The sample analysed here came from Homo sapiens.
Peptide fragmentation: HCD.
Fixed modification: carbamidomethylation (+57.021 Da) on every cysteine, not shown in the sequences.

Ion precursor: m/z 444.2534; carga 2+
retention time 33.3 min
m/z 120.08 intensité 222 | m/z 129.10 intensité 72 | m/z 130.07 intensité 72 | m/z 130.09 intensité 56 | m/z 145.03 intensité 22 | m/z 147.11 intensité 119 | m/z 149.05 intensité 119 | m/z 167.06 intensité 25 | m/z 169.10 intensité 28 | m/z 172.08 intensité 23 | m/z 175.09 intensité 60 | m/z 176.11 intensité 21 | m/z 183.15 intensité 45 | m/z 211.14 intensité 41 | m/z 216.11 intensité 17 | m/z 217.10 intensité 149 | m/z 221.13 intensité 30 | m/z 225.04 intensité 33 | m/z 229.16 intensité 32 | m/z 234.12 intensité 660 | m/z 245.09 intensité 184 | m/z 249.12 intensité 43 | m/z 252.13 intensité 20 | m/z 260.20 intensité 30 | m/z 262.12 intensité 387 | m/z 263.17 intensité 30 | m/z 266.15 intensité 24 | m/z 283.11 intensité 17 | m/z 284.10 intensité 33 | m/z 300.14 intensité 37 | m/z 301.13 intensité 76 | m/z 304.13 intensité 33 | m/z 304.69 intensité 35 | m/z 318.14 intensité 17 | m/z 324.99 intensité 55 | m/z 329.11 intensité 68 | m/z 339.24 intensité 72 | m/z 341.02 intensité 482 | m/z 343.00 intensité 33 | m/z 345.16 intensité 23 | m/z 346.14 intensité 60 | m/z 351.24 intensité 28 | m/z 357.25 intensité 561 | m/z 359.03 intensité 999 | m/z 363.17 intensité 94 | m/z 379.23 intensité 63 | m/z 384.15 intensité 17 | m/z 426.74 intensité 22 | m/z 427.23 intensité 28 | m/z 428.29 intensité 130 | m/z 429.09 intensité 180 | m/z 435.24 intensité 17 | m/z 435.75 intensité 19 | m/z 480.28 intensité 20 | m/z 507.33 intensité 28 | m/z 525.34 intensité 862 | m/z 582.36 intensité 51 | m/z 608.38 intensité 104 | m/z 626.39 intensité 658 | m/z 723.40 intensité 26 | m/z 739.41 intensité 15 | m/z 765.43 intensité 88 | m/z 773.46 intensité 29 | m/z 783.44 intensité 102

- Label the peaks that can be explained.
  147.11 y1 +K, 260.20 y2 +L, 357.25 y3 +P, 428.29 y4 +A, 525.34 y5 +P, 263.17 y5^2, 626.39 y6 +T, 773.46 y7 +F, 262.12 b2 +NF, 363.17 b3 +T, 129.10 y1-H2O, 130.09 y1-NH3, 339.24 y3-H2O, 608.38 y6-H2O, 304.69 y6-H2O^2, 245.09 b2-NH3, 345.16 b3-H2O, 346.14 b3-NH3, 234.12 a2, 435.24 p-H2O^2, 169.10 PA internal, 183.15 PL-CO internal, 211.14 PL internal, 221.13 FT-CO internal, 249.12 FT internal, 266.15 PAP internal, 379.23 PAPL internal, 120.08 imm. F

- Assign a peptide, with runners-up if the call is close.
  1. NFTPAPLK: almost certain

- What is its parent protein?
  CNK3/IPCEF1 fusion protein (CNK3/IPCEF1, G9CGD6), residues 298 to 305 (not unique: other genes encoding it, 1).